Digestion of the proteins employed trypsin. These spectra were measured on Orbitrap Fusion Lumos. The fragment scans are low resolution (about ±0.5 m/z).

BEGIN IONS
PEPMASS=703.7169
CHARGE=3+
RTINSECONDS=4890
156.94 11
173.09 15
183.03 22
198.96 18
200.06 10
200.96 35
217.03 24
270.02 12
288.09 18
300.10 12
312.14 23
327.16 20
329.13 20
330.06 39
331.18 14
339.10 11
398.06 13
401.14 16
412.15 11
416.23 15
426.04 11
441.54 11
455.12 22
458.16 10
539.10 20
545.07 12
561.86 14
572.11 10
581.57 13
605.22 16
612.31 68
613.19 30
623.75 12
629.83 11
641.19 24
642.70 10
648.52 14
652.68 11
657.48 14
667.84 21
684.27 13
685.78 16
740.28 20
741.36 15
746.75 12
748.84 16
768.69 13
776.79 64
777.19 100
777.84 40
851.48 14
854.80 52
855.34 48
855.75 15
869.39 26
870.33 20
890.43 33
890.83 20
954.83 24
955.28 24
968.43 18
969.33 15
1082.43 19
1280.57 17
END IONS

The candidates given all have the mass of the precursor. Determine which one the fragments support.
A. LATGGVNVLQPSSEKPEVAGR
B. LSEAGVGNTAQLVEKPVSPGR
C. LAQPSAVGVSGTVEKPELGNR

B, peptide LSEAGVGNTAQLVEKPVSPGR. b and y ions matched: 7 for A, 19 for B and 4 for C.

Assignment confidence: secure
Ions assigned: 329.13 y3; 416.23 y4; 612.31 y6; 869.39 y8; 968.43 y9; 605.22 y11^2+; 1280.57 y12; 748.84 y14^2+; 777.19 y15^2+; 854.80 y17^2+; 890.43 y18^2+; 954.83 y19^2+; 200.96 b2; 330.06 b3; 401.14 b4; 458.16 b5; 685.78 b14^2+; 183.03 b2-H2O; 539.10 b6-H2O; 173.09 a2; 312.14 b3-H2O or y3-NH3; 740.28 y7 or b15-H2O^2+; 613.19 y6 isotope